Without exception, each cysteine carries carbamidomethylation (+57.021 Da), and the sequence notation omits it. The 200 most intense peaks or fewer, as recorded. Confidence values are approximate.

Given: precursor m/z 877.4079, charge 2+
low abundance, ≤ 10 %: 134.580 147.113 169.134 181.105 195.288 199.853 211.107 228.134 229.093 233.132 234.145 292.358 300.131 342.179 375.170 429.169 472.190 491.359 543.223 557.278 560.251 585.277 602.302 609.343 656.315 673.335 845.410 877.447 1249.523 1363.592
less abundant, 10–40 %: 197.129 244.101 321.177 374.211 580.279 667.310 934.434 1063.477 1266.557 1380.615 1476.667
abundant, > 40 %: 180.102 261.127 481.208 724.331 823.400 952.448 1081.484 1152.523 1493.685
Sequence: IM[Oxidation]LNNAEEVGSVCSSK
Probability correct: 0.99
Calculated monoisotopic mass: 1752.8022 Da
Matched intensity: 82%
Bond coverage: 14 of 15
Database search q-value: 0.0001
Neutral mass: 1752.801 Da
Residues whose order the peaks leave open: I1-M2
Annotation: y1 (147.113); y2 (234.145); y3 (321.177); y4 (481.208); y5 (580.279); y6 (667.310); y7 (724.331); y8 (823.400); y9 (952.448); y10 (1081.484); y11 (1152.523); y12 (1266.557); y13 (1380.615); y14 (1493.685); b2 (261.127); b3 (374.211); b5 (602.302); b6 (673.335); y9-H2O (934.434); y10-H2O (1063.477); y13-NH3 (1363.592); y14-NH3 (1476.667); b2-CH4SO (197.129); b5-NH3 (585.277); b6-NH3 (656.315); a2 (233.132); prec-CH4SO^2 (845.410); int LN (228.134); int NN (229.093); int NNA (300.131); int LNN (342.179); int M[Oxidation]LN (375.170)

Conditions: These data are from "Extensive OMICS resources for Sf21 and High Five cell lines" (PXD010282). Species listed for the study: Spodoptera frugiperda and Trichoplusia ni. Sample details: strain: High Five; material: cells; extract: tryptic peptides, high pH reversed-phase prefractionated; method: MaxQuant Andromeda peak list, HCD FTMS. Digestion enzyme: trypsin. Processing: isotope clusters collapsed and converted to charge 1; other peaks left as measured.